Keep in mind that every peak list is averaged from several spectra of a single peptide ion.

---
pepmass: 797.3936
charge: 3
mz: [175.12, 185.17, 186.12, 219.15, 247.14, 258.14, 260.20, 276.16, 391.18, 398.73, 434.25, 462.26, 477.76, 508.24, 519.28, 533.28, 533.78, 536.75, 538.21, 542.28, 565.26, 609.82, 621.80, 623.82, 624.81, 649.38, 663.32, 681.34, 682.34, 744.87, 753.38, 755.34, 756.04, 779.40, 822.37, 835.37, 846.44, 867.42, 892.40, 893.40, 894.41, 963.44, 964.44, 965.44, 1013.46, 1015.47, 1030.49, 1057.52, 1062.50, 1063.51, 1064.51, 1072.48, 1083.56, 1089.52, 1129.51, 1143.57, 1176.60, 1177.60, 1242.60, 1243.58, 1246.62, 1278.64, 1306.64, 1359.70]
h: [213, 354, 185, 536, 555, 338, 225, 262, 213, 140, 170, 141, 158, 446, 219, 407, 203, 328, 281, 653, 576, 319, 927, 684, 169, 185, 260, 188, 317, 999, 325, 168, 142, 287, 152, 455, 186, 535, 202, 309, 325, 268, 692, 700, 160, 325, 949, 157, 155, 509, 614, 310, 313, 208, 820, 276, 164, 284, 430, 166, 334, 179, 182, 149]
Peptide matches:
1) VIK(cm)NHFASEYIYNAYKDEK | 0.99
Molecular formula: C110H160N26O34
Cleavages seen: 10 of 18
Order not shown by the fragments: V1-I2, K3-E9, E18-K19
Interpreted peaks: 276.16 y2 +EK; 391.18 y3 +D; 519.28 y4 +K; 682.34 y5 +Y; 753.38 y6 +A; 867.42 y7 +N; 1030.49 y8 +Y; 1143.57 y9 +I; 1306.64 y10 +Y; 1089.52 y17++; 258.14 y2-H2O; 1013.46 y8-NH3; 533.78 b9-H2O++; 185.17 a2

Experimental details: Organism: Escherichia coli. Ion dissociation was performed by HCD.